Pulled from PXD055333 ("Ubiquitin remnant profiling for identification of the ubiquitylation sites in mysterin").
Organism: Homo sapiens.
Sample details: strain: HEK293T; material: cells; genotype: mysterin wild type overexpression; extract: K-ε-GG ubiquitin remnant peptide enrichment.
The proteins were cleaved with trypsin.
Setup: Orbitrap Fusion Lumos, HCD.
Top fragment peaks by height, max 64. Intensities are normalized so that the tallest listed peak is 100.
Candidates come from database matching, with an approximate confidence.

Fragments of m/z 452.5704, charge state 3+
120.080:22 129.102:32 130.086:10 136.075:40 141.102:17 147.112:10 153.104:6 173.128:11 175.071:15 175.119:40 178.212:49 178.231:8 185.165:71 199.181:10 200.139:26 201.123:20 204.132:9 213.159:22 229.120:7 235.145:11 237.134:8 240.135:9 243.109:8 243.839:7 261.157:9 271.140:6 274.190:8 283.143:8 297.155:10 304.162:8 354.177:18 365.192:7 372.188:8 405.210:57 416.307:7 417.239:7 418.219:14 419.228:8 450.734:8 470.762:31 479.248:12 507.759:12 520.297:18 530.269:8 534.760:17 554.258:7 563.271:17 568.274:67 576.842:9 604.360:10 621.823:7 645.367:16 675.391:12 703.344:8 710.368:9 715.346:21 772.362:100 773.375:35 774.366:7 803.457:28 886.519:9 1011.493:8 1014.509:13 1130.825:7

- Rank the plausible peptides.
  IVEK[GG]GFYTER [very high, 99%]

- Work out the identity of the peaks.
  imm. F = 120.080 | imm. Y = 136.075 | y1 = 175.119 | a2 = 185.165 | VE-CO internal = 201.123 | b2 = 213.159 | VE internal = 229.120 | y2 = 304.162 | EK[GG]-H2O internal = 354.177 | EK[GG] internal = 372.188 | y3 = 405.210 | y7 2+ = 507.759 | y8-H2O 2+ = 563.271 | y4 = 568.274 | y5 = 715.346 | y6 = 772.362 | y7 = 1014.509

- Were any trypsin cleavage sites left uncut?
  Count: 0.

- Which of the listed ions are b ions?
  b2.

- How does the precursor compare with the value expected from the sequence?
  The theoretical value, m/z 452.5700, yields a relative error of +0.9 ppm.

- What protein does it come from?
  Calcium/calmodulin-dependent protein kinase type 1 (CAMK1, Q14012), residues 107 to 116.